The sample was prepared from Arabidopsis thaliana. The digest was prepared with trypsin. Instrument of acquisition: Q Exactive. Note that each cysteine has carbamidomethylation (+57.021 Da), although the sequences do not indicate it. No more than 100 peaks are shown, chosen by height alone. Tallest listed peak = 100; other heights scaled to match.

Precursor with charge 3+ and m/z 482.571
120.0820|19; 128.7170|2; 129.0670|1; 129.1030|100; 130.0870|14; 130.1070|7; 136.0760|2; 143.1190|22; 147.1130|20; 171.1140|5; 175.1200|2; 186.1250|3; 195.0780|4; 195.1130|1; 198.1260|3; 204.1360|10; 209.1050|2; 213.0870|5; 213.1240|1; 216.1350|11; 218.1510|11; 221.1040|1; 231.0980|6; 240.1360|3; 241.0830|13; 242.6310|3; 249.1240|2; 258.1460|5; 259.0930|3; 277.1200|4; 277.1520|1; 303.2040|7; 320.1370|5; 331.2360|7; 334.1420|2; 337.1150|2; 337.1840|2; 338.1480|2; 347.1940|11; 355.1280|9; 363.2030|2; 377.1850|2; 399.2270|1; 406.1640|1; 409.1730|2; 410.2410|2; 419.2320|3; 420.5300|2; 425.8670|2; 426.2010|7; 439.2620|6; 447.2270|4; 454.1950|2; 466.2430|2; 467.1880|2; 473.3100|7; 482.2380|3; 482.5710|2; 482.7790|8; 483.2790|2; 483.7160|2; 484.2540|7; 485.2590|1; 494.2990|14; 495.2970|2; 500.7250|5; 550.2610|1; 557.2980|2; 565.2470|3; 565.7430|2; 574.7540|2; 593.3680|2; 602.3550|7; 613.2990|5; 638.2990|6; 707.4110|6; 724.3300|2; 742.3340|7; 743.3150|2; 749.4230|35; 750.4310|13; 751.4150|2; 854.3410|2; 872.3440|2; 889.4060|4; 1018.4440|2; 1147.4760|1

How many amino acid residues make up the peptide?
Residues: 12.

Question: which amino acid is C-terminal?
Lysine (K).

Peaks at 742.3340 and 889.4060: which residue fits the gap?
The gap is 147.0720, which matches phenylalanine (F), residue mass 147.0684.

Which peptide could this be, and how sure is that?
GLKEEFEEHAEK
Confidence in the match: 99%

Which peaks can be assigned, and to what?
y1-H2O (129.1030), a2 (143.1190), y1 (147.1130), imm. F (120.0820), y1-NH3 (130.0870), y3 (347.1940), y4 (484.2540), y6 (742.3340), y1-H2O iso1 (130.1070), y10++ (638.2990), b2 (171.1140), internal-EHA-H2O (320.1370), y5 (613.2990), y8-H2O++ (500.7250), y2-H2O (258.1460), y7 (889.4060), y4++ (242.6310), y9-H2O++ (565.2470), b5 (557.2980), y8 (1018.4440), internal-EHA (338.1480), y6-H2O (724.3300), internal-EEHA (467.1880), y10+++ (425.8670), b4-H2O (410.2410), precursor+++ (482.5710), y4-H2O (466.2430), y9 (1147.4760), internal-EEF (406.1640), b9++ (550.2610), y4 iso1 (485.2590)